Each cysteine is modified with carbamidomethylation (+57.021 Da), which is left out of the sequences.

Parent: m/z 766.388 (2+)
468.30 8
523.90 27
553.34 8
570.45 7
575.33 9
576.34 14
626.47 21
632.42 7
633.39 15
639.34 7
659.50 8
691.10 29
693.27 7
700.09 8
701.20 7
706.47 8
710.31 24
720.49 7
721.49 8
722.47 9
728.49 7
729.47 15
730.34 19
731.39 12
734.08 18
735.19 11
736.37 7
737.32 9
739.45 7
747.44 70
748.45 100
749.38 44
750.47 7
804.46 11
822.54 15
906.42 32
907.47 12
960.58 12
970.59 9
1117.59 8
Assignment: ILLQGTPVAQM[+15.9949]TED, 75%
Measured neutral mass: 1530.761 Da
Assigned peaks:
468.30 8 b(4)
523.90 27 n/a
553.34 8 n/a
570.45 7 n/a
575.33 9 n/a
576.34 14 n/a
626.47 21 b(6)
632.42 7 n/a
633.39 15 n/a
639.34 7 y(5)
659.50 8 n/a
691.10 29 n/a
693.27 7 y(6)-17
700.09 8 n/a
701.20 7 n/a
706.47 8 b(7)-17
710.31 24 y(6)
720.49 7 n/a
721.49 8 n/a
722.47 9 n/a
728.49 7 n/a
729.47 15 n/a
730.34 19 n/a
731.39 12 n/a
734.08 18 n/a
735.19 11 n/a
736.37 7 n/a
737.32 9 n/a
739.45 7 n/a
747.44 70 n/a
748.45 100 n/a
749.38 44 n/a
750.47 7 n/a
804.46 11 b(8)-18
822.54 15 b(8)
906.42 32 y(8)
907.47 12 y(8) isotope
960.58 12 n/a
970.59 9 n/a
1117.59 8 n/a

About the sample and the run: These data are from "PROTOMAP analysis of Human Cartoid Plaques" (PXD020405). Organism of origin: Homo sapiens. The sample: material: carotid atherosclerotic plaque tissue; clinical group: carotid atherosclerosis; method: SDS-PAGE in-gel tryptic digest, label-free LC-MS/MS; fraction: gel band 4. The proteins had been digested by trypsin. Fragmentation mode: CID. Fragment masses are of low resolution, good to about 0.5 m/z.